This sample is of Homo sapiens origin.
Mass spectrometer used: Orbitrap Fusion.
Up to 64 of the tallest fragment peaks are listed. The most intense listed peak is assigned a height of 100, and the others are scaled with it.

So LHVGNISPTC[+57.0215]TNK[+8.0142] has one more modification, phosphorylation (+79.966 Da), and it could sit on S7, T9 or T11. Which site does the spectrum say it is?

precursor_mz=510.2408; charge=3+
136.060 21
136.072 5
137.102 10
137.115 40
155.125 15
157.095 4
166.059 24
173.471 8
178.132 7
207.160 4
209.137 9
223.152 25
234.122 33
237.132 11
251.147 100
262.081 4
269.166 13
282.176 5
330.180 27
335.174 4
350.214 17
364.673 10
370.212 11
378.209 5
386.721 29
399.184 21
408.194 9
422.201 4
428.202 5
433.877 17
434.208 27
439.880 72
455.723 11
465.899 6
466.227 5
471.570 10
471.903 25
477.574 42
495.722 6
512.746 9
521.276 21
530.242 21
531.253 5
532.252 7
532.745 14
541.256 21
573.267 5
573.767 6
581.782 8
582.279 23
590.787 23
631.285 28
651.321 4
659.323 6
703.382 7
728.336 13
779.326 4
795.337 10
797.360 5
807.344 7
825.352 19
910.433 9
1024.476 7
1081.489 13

S7 accounts for y6++ at 364.673 and y6 at 728.336, which T9 cannot do. Agreement with y3 at 370.212, y4 at 530.242 and y6 at 728.336 is found for S7 but not for T11. Answer: S7 (LHVGNIS[+79.9663]PTC[+57.0215]TNK[+8.0142]).

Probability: 0.99
Assignments:
* 137.115 = y1-H2O
* 155.125 = y1
* 157.095 = int(VG)
* 209.137 = int(HV-CO)
* 223.152 = a2
* 237.132 = int(HV)
* 251.147 = b2
* 262.081 = int(TC[+57.0215])
* 269.166 = y2
* 350.214 = b3
* 364.673 = y6++
* 370.212 = y3
* 399.184 = y7-H3PO4++
* 408.194 = int(HVGN)
* 455.723 = y8-H3PO4++
* 477.574 = prec-H3PO4+++
* 512.746 = y9-H3PO4++
* 521.276 = b5
* 530.242 = y4
* 531.253 = b10-H3PO4++
* 541.256 = y10-H3PO4++
* 581.782 = b11-H3PO4++
* 590.787 = y11-H3PO4++
* 631.285 = y5
* 659.323 = y12-H3PO4++
* 703.382 = b7-H3PO4
* 728.336 = y6
* 797.360 = y7-H3PO4
* 1024.476 = y9-H3PO4